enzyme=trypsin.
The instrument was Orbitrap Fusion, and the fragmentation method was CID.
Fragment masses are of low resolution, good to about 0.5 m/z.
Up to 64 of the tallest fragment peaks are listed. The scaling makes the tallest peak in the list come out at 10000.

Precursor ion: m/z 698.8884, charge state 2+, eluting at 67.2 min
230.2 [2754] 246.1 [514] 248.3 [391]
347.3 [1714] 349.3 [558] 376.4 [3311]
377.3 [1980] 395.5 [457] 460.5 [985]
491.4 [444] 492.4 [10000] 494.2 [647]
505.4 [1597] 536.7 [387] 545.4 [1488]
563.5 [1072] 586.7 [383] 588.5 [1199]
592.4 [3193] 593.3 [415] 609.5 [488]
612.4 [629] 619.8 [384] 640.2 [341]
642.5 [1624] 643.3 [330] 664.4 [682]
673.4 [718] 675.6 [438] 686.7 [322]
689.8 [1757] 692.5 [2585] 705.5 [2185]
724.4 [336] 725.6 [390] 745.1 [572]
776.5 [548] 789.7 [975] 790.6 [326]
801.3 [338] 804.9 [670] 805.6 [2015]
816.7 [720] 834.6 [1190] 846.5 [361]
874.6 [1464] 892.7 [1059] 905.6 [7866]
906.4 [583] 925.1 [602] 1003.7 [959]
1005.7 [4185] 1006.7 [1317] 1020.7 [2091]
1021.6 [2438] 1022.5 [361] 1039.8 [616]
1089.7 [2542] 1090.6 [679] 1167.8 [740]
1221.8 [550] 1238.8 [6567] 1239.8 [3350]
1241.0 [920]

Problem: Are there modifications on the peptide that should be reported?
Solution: Yes - a TMT 6/10/11-plex tag on the N-terminus and a TMT 6/10/11-plex tag on K8.

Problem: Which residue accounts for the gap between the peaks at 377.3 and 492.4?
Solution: The gap comes to 115.1. The residue that fits is aspartate (D), residue mass 115.0.

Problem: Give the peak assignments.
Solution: 376.4 is y1 +K[TMT6plex], 505.4 is y2 +E, 592.4 is y3 +S, 705.5 is y4 +L, 834.6 is y5 +E, 905.6 is y6 +A, 1020.7 is y7 +D, 377.3 is b1 +[TMT6plex]-F, 492.4 is b2 +D, 563.5 is b3 +A, 692.5 is b4 +E, 805.6 is b5 +L, 1021.6 is b7 +SE, 816.7 is y5-H2O, 545.4 is b3-H2O, 874.6 is b6-H2O, 349.3 is a1, 1003.7 is y7-NH3 or b7-H2O, 689.8 is prec-H2O++, 593.3 is y3 13C, 906.4 is y6 13C, 1022.5 is b7 13C

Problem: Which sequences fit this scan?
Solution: [TMT6plex]-FDAELSEK[TMT6plex]
Confidence: 0.99

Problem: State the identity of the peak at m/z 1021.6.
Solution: m/z 1021.6 is b7: the first 7 residues (FDAELSE), charge 1+.